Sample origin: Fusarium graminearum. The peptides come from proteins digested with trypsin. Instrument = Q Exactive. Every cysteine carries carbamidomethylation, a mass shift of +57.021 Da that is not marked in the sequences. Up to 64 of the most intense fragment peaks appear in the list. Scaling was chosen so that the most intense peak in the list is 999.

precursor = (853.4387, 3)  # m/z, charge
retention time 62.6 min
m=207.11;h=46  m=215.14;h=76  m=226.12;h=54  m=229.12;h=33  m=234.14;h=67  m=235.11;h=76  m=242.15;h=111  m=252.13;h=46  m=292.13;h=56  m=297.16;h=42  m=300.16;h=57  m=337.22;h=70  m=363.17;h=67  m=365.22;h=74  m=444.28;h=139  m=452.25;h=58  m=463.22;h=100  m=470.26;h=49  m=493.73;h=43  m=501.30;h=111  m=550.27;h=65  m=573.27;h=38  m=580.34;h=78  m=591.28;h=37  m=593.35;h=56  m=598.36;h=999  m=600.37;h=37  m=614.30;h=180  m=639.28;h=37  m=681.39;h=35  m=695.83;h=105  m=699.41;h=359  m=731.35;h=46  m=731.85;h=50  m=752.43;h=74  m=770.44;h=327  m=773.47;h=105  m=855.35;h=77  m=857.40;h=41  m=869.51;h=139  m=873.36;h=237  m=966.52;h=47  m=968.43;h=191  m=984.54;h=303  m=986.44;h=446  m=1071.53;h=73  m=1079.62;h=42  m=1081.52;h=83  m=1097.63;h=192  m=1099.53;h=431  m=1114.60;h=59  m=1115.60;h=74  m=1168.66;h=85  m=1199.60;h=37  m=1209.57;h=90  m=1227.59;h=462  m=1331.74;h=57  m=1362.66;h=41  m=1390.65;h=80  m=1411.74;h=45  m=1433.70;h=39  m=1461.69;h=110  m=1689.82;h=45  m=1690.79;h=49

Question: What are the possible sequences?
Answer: EIEDRDDIIQYALDVATPGPLSK
Chance of being right: 0.99
Lower-ranked matches: none found

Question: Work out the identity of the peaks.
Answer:
mz,ion
234.14,y2
444.28,y4
501.30,y5
598.36,y6
699.41,y7
770.44,y8
869.51,y9
984.54,y10
1097.63,y11
1168.66,y12
1331.74,y13
873.36,b7
986.44,b8
493.73,b8^2
1099.53,b9
550.27,b9^2
1227.59,b10
614.30,b10^2
1390.65,b11
695.83,b11^2
1461.69,b12
731.35,b12^2
1689.82,b14
242.15,y5-H2O^2
580.34,y6-H2O
681.39,y7-H2O
752.43,y8-H2O
966.52,y10-H2O
1079.62,y11-H2O
855.35,b7-H2O
968.43,b8-H2O
1081.52,b9-H2O
1209.57,b10-H2O
215.14,a2
1199.60,a10
1362.66,a11
1433.70,a12
207.11,internal YA-CO
229.12,internal DI
235.11,internal YA
252.13,internal PGP
292.13,internal QY
300.16,internal ALD
363.17,internal QYA
365.22,internal PGPL
452.25,internal PGPLS
463.22,internal YALD
470.26,internal DIIQ
731.85,b12^2 isotope

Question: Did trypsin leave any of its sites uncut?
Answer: Uncut after R5; total 1.

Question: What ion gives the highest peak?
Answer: It is y6 at m/z 598.36: the last 6 residues (PGPLSK), charge 1+.

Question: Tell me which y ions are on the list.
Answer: y2, y4, y5, y6, y7, y8, y9, y10, y11, y12 and y13.